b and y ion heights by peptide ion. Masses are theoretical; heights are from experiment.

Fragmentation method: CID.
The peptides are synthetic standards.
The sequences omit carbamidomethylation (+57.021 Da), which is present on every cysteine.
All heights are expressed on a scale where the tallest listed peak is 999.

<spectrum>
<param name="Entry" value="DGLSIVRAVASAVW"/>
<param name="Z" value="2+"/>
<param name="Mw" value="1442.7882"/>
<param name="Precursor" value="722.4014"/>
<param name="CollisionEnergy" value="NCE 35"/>
<x>205.0972 286.1397 304.1656 375.2027 456.2691 462.2347 486.2558 491.7876 533.2719 535.3036 536.3191 570.8222 579.8351 585.3243 620.3564 632.3402 636.3771 703.3774 741.4254 812.4625 859.4785 911.5309 958.5469 982.5680 1069.6000 1140.6372 1158.6630 1239.7056</x>
<intensity>12 9 98 40 30 118 7 15 135 22 32 280 10 44 999 44 5 88 37 29 34 257 68 272 100 257 14 335</intensity>
<ion>"y1+" "b3+" "y2+" "y3+" "b9++" "y4+" "b5+" "b10++" "y5+" "b11++" "y10++" "b12++" "y11++" "b6+" "b13++" "y6+" "y12++" "y7+" "b7+" "b8+" "y8+" "b9+" "y9+" "b10+" "b11+" "b12+" "y11+" "b13+"</ion>
</spectrum>

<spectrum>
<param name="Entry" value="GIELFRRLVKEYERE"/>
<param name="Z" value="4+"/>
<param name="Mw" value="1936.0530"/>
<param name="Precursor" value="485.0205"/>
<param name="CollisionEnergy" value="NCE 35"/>
<x>148.0604 171.1128 217.1057 285.1399 291.5082 298.6374 300.1554 304.1616 318.1627 355.8574 358.7081 362.2257 363.1587 404.9240 407.8911 413.2395 427.2061 433.2041 436.7587 459.9247 476.7404 493.3007 502.2927 508.9476 533.2824 542.8349 545.3069 546.6423 560.3079 589.6564 596.2675 597.3406 606.8824 611.3329 627.3511 671.4037 689.3835 716.4090 725.3101 752.9354 762.9177 817.4567 853.4050 872.5101 952.4734 1065.5575</x>
<intensity>1 14 1 1 1 10 4 36 1 1 2 1 1 2 6 5 6 50 17 7 5 17 15 13 7 16 4 193 13 999 88 39 112 4 25 21 1 1 21 2 1 1 4 1 1 1</intensity>
<ion>"y1+" "b2+" "y3++" "y6+++" "b7+++" "y4++" "b3+" "y2+" "y7+++" "y8+++" "b6++" "b9+++" "y5++" "b10+++" "y9+++" "b4+" "y6++" "y3+" "b7++" "y10+++" "y7++" "b8++" "b12+++" "y11+++" "y8++" "b9++" "b13+++" "y12+++" "b5+" "y13+++" "y4+" "b14+++" "b10++" "y9++" "y14+++" "b11++" "y10++" "b6+" "y5+" "b12++" "y11++" "b13++" "y6+" "b7+" "y7+" "y8+"</ion>
</spectrum>

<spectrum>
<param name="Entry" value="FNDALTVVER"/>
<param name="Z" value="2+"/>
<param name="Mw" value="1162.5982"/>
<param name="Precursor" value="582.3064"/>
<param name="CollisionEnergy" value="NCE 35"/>
<x>175.1190 262.1186 302.1767 304.1616 358.7187 377.1456 403.2299 448.1827 502.2984 508.7722 561.2667 603.3461 662.3144 716.4301 761.3828 787.4672 860.4512 902.4942 989.4938 1016.5371</x>
<intensity>21 194 3 119 1 198 397 188 291 17 308 999 67 567 75 260 29 508 28 40</intensity>
<ion>"y1+" "b2+" "y5++" "y2+" "y6++" "b3+" "y3+" "b4+" "y4+" "y9++" "b5+" "y5+" "b6+" "y6+" "b7+" "y7+" "b8+" "y8+" "b9+" "y9+"</ion>
</spectrum>

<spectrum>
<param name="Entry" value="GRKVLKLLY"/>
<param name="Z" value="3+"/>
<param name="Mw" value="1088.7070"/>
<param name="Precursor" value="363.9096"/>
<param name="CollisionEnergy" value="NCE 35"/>
<x>171.6160 182.0812 214.1299 221.1503 277.6923 295.1652 325.2178 341.7398 342.2248 374.7520 398.2818 408.2493 438.7995 441.2932 454.8238 536.3442 554.3773 649.4283 682.4722 748.4968 795.5563 876.5917</x>
<intensity>2 250 11 46 11 22 25 137 137 12 126 3 4 23 999 52 14 46 19 3 4 1</intensity>
<ion>"b3++" "y1+" "b2+" "b4++" "b5++" "y2+" "y5++" "b6++" "b3+" "y6++" "b7++" "y3+" "y7++" "b4+" "b8++" "y4+" "b5+" "y5+" "b6+" "y6+" "b7+" "y7+"</ion>
</spectrum>

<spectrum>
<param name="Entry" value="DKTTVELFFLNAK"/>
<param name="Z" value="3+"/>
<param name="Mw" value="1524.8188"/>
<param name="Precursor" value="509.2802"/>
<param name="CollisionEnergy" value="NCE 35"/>
<x>147.1128 166.6001 173.0921 218.1499 223.1421 223.6159 244.1292 273.1501 296.6763 332.1928 337.6714 345.1768 370.2105 394.2134 445.2769 446.2245 467.7477 491.2738 541.2819 545.2930 592.3453 597.8239 641.8557 654.8453 674.3356 690.3639 705.9032 739.4138 787.4196 852.4978 934.4880 981.5404 1081.5564 1194.6405</x>
<intensity>3 2 2 23 3 3 66 10 114 233 100 10 396 334 493 140 442 156 186 152 999 220 20 52 382 42 3 595 414 86 84 14 8 1</intensity>
<ion>"y1+" "y3++" "b3++" "y2+" "y4++" "b4++" "b2+" "b5++" "y5++" "y3+" "b6++" "b3+" "y6++" "b7++" "y4+" "b4+" "b8++" "y8++" "b9++" "b5+" "y5+" "b10++" "y11++" "b11++" "b6+" "b12++" "y12++" "y6+" "b7+" "y7+" "b8+" "y8+" "b9+" "b10+"</ion>
</spectrum>

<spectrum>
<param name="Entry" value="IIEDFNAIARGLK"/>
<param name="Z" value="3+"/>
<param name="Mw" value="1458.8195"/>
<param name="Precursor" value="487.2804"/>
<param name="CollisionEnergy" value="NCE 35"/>
<x>147.1128 159.1128 227.1754 237.1634 260.1969 272.6819 317.2183 329.2239 356.2180 421.7640 471.2449 473.3195 495.2982 544.3566 552.8116 600.8222 617.3329 618.3134 657.3643 657.4406 673.8750 728.4777 732.3563 803.3934 842.5207 916.4775 987.5146 989.5891 1104.6160 1200.6372</x>
<intensity>1 1 139 1 1 1 1 2 10 5 5 2 28 7 55 2 445 999 5 5 280 1 1 2 1 1 1 1 1 1</intensity>
<ion>"y1+" "y3++" "b2+" "y4++" "y2+" "y5++" "y3+" "y6++" "b3+" "y8++" "b4+" "y4+" "y9++" "y5+" "y10++" "b11++" "y11++" "b5+" "b12++" "y6+" "y12++" "y7+" "b6+" "b7+" "y8+" "b8+" "b9+" "y9+" "y10+" "b11+"</ion>
</spectrum>

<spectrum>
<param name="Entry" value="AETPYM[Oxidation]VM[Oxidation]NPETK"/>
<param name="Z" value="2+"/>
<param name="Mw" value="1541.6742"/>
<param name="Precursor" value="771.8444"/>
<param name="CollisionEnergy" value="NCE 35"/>
<x>248.1605 302.1347 377.2031 399.1874 417.7049 474.2558 491.2226 562.2507 572.7543 588.2988 621.2807 671.8045 709.2861 735.3342 736.3258 808.3546 834.4026 955.3900 981.4380 1069.4329 1144.5013 1166.4857 1241.5541 1295.5282 1342.6018 1396.5759</x>
<intensity>14 16 2 1 1 72 3 9 16 54 999 572 18 72 24 25 49 28 44 51 20 2 110 17 16 17</intensity>
<ion>"y2+" "b3+" "y3+" "b4+" "y7++" "y4+" "y8++" "b5+" "y9++" "y5+" "y10++" "y11++" "b6+" "y6+" "y12++" "b7+" "y7+" "b8+" "y8+" "b9+" "y9+" "b10+" "y10+" "b11+" "y11+" "b12+"</ion>
</spectrum>

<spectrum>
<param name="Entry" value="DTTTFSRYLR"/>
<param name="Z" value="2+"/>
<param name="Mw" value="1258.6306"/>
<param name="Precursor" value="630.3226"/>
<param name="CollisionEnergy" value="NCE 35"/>
<x>175.1190 288.2030 318.1296 347.7034 405.1931 419.1772 486.7247 566.2457 572.8091 653.2777 694.3995 809.3788 841.4679 942.5156 972.4421 1043.5632 1085.5262</x>
<intensity>4 35 6 9 6 9 12 11 999 10 49 75 29 49 68 7 273</intensity>
<ion>"y1+" "y2+" "b3+" "y5++" "b7++" "b4+" "b8++" "b5+" "y9++" "b6+" "y5+" "b7+" "y6+" "y7+" "b8+" "y8+" "b9+"</ion>
</spectrum>

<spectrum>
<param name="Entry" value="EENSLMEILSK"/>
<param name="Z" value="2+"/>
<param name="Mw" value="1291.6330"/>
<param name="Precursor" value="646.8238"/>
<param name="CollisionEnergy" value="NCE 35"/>
<x>234.1448 259.0925 295.1814 347.2289 360.7017 373.1354 460.1674 460.3130 517.7812 573.2515 582.3025 589.3555 704.2920 720.3961 833.3345 833.4801 920.5121 946.4186 1034.5551 1059.5027 1146.5347 1163.5977</x>
<intensity>220 42 3 274 1 13 287 287 71 82 9 544 38 999 278 278 125 33 150 59 25 6</intensity>
<ion>"y2+" "b2+" "y5++" "y3+" "y6++" "b3+" "b4+" "y4+" "y9++" "b5+" "y10++" "y5+" "b6+" "y6+" "b7+" "y7+" "y8+" "b8+" "y9+" "b9+" "b10+" "y10+"</ion>
</spectrum>

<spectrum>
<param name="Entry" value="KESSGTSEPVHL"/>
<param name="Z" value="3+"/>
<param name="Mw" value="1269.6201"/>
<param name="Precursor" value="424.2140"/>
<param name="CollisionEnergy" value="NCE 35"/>
<x>132.1019 135.0840 173.0921 216.6081 233.1446 245.1188 258.1448 269.1608 295.6426 297.6659 339.1587 341.1819 345.1768 368.2292 391.7058 403.6800 420.2165 432.2089 452.2064 465.2820 489.2303 501.7405 507.2485 570.2700 590.2780 594.3246 677.3101 681.3566 782.4043 806.3527 839.4258 926.4578</x>
<intensity>12 1 1 2 373 5 4 43 47 16 34 169 13 37 34 866 1 7 8 999 34 17 7 47 130 129 27 64 1 45 1 1</intensity>
<ion>"y1+" "y2++" "b3++" "b4++" "y4++" "b5++" "b2+" "y2+" "b6++" "y5++" "b7++" "y6++" "b3+" "y3+" "y7++" "b8++" "y8++" "b4+" "b9++" "y4+" "b5+" "b10++" "y10++" "b11++" "b6+" "y5+" "b7+" "y6+" "y7+" "b8+" "y8+" "y9+"</ion>
</spectrum>

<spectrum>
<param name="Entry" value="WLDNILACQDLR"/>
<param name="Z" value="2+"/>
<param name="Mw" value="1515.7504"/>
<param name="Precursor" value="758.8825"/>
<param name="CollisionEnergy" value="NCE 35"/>
<x>288.2030 300.1707 403.2299 415.1976 438.2238 494.7658 529.2405 531.2885 609.3008 642.3246 665.8428 691.3192 762.3563 826.4457 875.4404 986.4764 988.5244 1102.5674 1114.5350 1217.5942 1229.5619 1330.6783 1342.6460</x>
<intensity>157 49 43 39 6 16 76 117 18 343 15 429 26 78 999 47 95 98 30 283 127 15 53</intensity>
<ion>"y2+" "b2+" "y3+" "b3+" "y7++" "y8++" "b4+" "y4+" "y10++" "b5+" "y11++" "y5+" "y6+" "b7+" "y7+" "b8+" "y8+" "y9+" "b9+" "y10+" "b10+" "y11+" "b11+"</ion>
</spectrum>

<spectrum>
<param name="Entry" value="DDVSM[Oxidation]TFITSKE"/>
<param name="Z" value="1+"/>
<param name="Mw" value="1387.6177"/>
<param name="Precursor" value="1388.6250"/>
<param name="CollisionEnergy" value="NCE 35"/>
<x>417.1616 464.2351 564.1970 577.3192 665.2447 724.3876 812.3131 825.4352 925.3972 972.4706 1026.4448 1059.5027 1113.4769 1158.5710 1241.5718 1273.5980</x>
<intensity>17 101 58 198 69 215 192 296 293 109 168 235 124 999 152 533</intensity>
<ion>"b4+" "y4+" "b5+" "y5+" "b6+" "y6+" "b7+" "y7+" "b8+" "y8+" "b9+" "y9+" "b10+" "y10+" "b11+" "y11+"</ion>
</spectrum>

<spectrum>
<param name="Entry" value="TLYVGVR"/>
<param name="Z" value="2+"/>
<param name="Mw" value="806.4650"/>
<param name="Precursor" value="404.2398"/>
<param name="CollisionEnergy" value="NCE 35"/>
<x>175.1190 215.1390 274.1874 297.1739 331.2088 353.7159 378.2024 430.2773 477.2708 534.2922 593.3406 633.3607 706.4246</x>
<intensity>6 319 10 35 101 4 95 133 50 6 999 7 4</intensity>
<ion>"y1+" "b2+" "y2+" "y5++" "y3+" "y6++" "b3+" "y4+" "b4+" "b5+" "y5+" "b6+" "y6+"</ion>
</spectrum>

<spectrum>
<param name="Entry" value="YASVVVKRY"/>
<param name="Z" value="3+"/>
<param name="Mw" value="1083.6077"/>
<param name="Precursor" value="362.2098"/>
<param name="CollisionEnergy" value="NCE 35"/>
<x>182.0812 233.6423 235.1077 283.1765 322.1397 332.7107 338.1823 382.2449 421.2082 425.7609 452.2742 461.2794 466.2773 520.2766 565.3456 619.3450 664.4141 747.4399 763.4825 850.5145</x>
<intensity>2 2 93 8 2 43 6 28 2 999 78 989 28 3 20 1 18 1 1 1</intensity>
<ion>"y1+" "y3++" "b2+" "y4++" "b3+" "y5++" "y2+" "y6++" "b4+" "y7++" "b8++" "y8++" "y3+" "b5+" "y4+" "b6+" "y5+" "b7+" "y6+" "y7+"</ion>
</spectrum>